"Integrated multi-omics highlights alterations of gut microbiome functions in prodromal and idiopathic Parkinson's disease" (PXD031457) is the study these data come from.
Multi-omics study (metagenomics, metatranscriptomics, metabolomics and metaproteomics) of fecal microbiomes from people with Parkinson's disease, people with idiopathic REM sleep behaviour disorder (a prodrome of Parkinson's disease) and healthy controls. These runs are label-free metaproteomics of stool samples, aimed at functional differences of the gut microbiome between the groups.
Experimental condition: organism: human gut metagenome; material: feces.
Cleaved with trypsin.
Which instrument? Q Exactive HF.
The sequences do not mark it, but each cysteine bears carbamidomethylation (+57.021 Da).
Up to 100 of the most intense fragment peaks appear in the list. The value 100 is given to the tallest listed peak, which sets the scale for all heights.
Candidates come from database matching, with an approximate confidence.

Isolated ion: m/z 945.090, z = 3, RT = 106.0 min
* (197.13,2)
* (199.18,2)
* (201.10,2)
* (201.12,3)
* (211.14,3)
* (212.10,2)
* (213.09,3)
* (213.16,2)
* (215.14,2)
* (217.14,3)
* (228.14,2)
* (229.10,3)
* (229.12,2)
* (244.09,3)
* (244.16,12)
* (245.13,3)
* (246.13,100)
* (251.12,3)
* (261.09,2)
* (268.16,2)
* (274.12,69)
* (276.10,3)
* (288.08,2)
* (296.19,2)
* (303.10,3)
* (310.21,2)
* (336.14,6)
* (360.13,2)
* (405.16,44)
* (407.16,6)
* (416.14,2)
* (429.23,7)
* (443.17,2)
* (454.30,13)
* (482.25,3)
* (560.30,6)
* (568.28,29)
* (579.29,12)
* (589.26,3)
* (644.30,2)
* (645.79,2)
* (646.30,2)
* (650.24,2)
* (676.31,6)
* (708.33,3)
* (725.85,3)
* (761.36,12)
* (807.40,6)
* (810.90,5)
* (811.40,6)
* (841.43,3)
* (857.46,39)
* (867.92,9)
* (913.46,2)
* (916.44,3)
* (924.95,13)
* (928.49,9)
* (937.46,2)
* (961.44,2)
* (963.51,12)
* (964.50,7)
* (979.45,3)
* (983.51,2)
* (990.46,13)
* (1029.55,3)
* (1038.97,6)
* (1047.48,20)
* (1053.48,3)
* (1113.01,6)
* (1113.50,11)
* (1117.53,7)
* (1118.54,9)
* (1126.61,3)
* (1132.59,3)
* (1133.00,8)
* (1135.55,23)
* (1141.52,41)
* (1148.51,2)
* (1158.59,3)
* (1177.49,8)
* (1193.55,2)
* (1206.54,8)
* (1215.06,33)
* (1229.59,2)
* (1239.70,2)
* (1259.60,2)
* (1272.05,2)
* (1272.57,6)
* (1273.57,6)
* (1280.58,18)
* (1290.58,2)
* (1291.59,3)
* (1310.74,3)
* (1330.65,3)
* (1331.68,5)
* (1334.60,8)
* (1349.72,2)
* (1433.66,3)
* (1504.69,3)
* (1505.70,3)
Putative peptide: CLMFGMNMNNVAVTDGDRVEFEQR
Certainty: very strong, 99%
Elemental formula: C117H185N35O39S4
Share of listed intensity explained: 71%
Bonds covered: 17 of 23
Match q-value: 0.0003
Measured neutral mass: 2832.248 Da
Identified fragments: VT internal (201.12) | LM-CO internal (217.14) | VE internal (229.12) | LM internal (245.13) | a2 (246.13) | b2 (274.12) | DGD internal (288.08) | MFG internal (336.14) | NMN internal (360.13) | b3 (405.16) | y7++ (482.25) | y9++ (568.28) | y4 (579.29) | y11++ (676.31) | y5 (708.33) | y12++ (725.85) | y13++ (761.36) | y6 (807.40) | y14++ (810.90) | y14++ isotope (811.40) | y15++ (867.92) | y16-NH3++ (916.44) | y16++ (924.95) | y7 (963.51) | y17++ (990.46) | y18-NH3++ (1038.97) | y18++ (1047.48) | y19++ (1113.01) | y19++ isotope (1113.50) | y9-H2O (1117.53) | y9-NH3 (1118.54) | y20-NH3++ (1133.00) | y9 (1135.55) | y20++ (1141.52) | y21-NH3++ (1206.54) | y21++ (1215.06) | y22-NH3++ (1272.05) | y22++ (1280.58) | y11-NH3 (1334.60) | y12-NH3 (1433.66) | y13-NH3 (1504.69) | y13-NH3 isotope (1505.70)